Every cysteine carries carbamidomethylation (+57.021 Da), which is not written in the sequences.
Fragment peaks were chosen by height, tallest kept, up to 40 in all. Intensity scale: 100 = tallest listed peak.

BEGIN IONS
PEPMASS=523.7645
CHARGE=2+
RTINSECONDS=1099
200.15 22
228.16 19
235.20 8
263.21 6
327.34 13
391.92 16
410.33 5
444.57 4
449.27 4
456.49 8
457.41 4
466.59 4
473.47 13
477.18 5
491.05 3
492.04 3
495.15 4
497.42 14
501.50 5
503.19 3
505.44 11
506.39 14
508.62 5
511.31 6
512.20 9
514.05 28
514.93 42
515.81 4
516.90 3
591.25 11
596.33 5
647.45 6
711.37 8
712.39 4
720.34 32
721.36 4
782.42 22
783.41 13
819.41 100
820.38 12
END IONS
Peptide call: NIVENSSGAR - 99%
Modified residues: none | Molecular formula: C41H71N15O17 | Theoretical neutral mass: 1045.5152 Da | Share of listed intensity explained: 53% | Backbone bonds with an ion: 4 of 9 | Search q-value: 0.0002
Peak labels: 200.15 = a2 | 228.16 = b2 | 327.34 = b3 | 410.33 = y8++ | 477.18 = y5 | 514.93 = p-H2O++ | 591.25 = y6 | 720.34 = y7 | 721.36 = y7 isotope | 819.41 = y8 | 820.38 = y8 isotope

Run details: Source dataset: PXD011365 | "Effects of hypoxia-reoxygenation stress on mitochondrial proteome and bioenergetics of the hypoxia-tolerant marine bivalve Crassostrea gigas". Species sampled: Magallana gigas. Sample conditions: material: gill mitochondria; extract: phosphoprotein-enriched mitochondrial proteins. Peptides were produced with trypsin as the protease. Fragment ions were generated by CID. Fragment masses are of low resolution, good to about 0.5 m/z.